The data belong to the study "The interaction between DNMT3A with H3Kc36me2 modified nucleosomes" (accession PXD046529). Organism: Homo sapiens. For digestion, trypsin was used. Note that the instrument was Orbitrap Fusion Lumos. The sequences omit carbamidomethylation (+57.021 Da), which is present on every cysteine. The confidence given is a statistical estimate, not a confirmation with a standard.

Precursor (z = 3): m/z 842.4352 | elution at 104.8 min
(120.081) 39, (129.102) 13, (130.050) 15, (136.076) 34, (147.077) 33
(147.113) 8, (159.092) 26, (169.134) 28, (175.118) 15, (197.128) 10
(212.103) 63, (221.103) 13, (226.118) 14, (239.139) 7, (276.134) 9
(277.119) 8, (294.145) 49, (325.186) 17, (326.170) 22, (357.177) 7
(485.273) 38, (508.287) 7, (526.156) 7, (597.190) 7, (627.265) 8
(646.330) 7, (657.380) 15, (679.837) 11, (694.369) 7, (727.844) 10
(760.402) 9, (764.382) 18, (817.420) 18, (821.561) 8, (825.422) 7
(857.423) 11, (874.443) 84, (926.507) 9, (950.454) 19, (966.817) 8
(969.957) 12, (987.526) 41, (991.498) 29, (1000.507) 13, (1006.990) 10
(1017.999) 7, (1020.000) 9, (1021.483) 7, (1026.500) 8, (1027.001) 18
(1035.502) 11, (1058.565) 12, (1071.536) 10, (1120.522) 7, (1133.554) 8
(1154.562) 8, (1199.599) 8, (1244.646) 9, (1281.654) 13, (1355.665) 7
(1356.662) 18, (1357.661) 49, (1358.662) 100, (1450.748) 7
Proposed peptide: [+26.0157]-AVEVQNKPM[+15.9949]IEWALGGFQPSGPK [very low, 35%]
Measured neutral mass: 2524.284 Da
Marked peaks: 120.081 is F immonium; 129.102 is y1-H2O+; 147.113 is y1+; 159.092 is W immonium; 169.134 is a2+; 197.128 is b2+; 326.170 is b3+; 357.177 is internal EVQ; 485.273 is y5+; 760.402 is y7+; 817.420 is y8+; 857.423 is y9-NH3+; 874.443 is y9+; 987.526 is y10+; 1058.565 is y11+; 1244.646 is y12+; 1281.654 is b11+; 1355.665 is y13-H2O+; 1356.662 is y13-NH3+